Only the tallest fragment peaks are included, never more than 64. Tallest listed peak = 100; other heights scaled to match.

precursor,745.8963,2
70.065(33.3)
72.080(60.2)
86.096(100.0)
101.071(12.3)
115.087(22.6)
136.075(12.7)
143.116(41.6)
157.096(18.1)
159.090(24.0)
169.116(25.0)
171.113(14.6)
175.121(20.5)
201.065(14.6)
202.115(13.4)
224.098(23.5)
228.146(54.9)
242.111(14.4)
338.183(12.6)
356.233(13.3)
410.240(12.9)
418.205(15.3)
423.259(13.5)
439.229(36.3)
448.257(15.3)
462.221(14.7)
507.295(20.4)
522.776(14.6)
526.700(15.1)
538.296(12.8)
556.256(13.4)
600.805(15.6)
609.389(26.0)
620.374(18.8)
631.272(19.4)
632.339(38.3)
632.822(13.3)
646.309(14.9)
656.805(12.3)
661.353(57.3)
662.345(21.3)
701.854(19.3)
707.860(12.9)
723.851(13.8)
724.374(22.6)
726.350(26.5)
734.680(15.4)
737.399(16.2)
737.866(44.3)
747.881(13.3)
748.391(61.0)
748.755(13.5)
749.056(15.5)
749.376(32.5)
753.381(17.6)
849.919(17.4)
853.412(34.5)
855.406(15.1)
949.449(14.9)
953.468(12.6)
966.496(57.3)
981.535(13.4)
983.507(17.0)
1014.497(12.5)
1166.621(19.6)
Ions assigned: 175.121: y1, 338.183: y2, 439.229: y3, 538.296: y4, 724.374: y5, 853.412: y6, 966.496: y7, 1166.621: y9, 632.339: y10^2, 171.113: b2, 418.205: y6-H2O^2, 507.295: b6-H2O, 620.374: b7-H2O, 143.116: a2, 737.399: precursor-NH3^2, 242.111: int(GPS), 70.065: Imm-P, 72.080: Imm-V, 86.096: Imm-L/I, 136.075: Imm-Y, 159.090: Imm-W
Peptide call: GLGPSLIEWVTYR
Assignment confidence: very strong, 99%
Modified residues: none
Elemental formula: C70H107N17O19
Monoisotopic mass: 1489.7929 Da
Explained intensity: 42%
Cleavages seen: 10 of 12
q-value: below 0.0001
Order not shown by the fragments: G1-L2, S5-L6

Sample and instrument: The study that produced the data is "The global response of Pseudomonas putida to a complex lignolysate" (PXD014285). The biological material was derived from Pseudomonas putida KT2440. Proteins were subjected to digestion with trypsin. Note that the instrument was 6550 iFunnel Q-TOF LC/MS.